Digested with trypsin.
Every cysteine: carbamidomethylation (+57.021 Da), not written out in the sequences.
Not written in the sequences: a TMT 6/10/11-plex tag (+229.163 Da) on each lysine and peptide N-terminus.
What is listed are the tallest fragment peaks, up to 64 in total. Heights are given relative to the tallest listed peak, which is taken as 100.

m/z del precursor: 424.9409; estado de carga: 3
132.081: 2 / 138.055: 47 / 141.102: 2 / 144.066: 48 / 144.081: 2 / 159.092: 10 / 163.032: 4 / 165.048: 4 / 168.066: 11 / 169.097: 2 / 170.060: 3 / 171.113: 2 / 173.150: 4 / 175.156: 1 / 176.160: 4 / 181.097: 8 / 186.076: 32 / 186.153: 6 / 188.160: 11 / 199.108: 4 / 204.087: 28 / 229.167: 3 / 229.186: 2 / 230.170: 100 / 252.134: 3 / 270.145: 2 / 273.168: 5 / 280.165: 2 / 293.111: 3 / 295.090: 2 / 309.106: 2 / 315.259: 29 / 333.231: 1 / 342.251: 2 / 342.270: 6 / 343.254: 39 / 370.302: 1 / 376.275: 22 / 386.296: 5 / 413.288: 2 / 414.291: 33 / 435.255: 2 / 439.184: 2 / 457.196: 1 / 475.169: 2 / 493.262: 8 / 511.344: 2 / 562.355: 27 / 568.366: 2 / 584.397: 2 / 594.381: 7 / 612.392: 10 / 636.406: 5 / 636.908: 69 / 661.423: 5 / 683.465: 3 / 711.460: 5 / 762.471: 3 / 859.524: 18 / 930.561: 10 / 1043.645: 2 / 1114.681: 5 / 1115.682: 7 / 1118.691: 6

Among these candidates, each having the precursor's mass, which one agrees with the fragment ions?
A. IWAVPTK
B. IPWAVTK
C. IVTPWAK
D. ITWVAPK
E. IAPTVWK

The answer is E. How many b and y ions does each candidate match? 3 for A, 3 for B, 3 for C, 3 for D and 11 for E.

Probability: 99%
Ion assignments: 159.092 imm(W), 230.170 whole tag, 252.134 internal-APT-H2O, 270.145 internal-APT, 273.168 y2-NH3^2, 315.259 a1, 343.254 b1, 376.275 y1, 386.296 a2, 414.291 b2, 511.344 b3, 562.355 y2, 584.397 a4, 594.381 b4-H2O, 612.392 b4, 636.908 precursor^2, 661.423 y3, 683.465 a5, 711.460 b5, 762.471 y4, 859.524 y5, 930.561 y6